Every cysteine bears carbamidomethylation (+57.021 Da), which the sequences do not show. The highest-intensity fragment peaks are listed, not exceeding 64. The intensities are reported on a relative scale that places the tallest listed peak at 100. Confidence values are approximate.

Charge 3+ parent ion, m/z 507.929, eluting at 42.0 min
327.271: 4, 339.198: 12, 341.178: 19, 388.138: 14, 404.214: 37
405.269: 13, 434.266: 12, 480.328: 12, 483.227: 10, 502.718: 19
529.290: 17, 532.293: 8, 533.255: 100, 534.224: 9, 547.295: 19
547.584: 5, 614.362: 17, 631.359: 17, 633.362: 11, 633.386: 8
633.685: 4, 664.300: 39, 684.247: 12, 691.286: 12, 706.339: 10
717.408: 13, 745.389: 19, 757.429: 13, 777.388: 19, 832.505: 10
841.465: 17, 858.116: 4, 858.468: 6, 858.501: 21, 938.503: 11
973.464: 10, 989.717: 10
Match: TPHPVVNLMEEQK
Chance of being right: 99%
Share of listed intensity explained: 48%
Protein match: CTP synthase (pyrG, A5FHA4)
Protein positions: 413-425
Protein's organism: Flavobacterium johnsoniae
Residues the ladder does not order: T1-V5, E11-K13
What each peak is:
* 404.214 = y3
* 532.293 = b5
* 533.255 = y4
* 631.359 = b6
* 664.300 = y5
* 717.408 = a7
* 745.389 = b7
* 777.388 = y6
* 841.465 = b8-NH3
* 858.468 = b8
* 973.464 = y8-NH3

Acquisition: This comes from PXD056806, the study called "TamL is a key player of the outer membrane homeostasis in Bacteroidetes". The sample was prepared from Flavobacterium johnsoniae. Digestion enzyme: trypsin. The instrument in this experiment was timsTOF Pro.